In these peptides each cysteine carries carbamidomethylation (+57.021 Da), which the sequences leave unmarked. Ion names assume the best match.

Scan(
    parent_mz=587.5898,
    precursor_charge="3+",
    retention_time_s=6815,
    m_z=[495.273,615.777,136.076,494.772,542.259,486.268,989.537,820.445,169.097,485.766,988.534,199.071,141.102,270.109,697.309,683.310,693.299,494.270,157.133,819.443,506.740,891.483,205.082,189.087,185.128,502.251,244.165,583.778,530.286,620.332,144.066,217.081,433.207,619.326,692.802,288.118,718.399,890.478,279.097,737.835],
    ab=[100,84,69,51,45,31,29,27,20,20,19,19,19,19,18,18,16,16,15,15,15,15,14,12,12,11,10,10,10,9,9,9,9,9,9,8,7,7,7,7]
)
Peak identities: 205.082 (y2 +DA) | 502.251 (b4) | 433.207 (b7²⁺ +PHE) | 506.740 (b8²⁺ +F) | 542.259 (b9²⁺ +A) | 615.777 (b10²⁺ +M(+15.99)) | 697.309 (b11²⁺ +Y) | 136.076 (imm Y)
Candidates:
* (-17.03)-QRPHPHEFAM(+15.99)YYDA (firm, 99%)
Mods: cyclisation to pyroglutamate on the N-terminus and oxidation on M10
Mass error: +3.6 ppm
Residues whose order the peaks leave open: Q1-H4, P5-E7, D13-A14

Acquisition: Digested with trypsin. Acquisition: HCD on Q Exactive.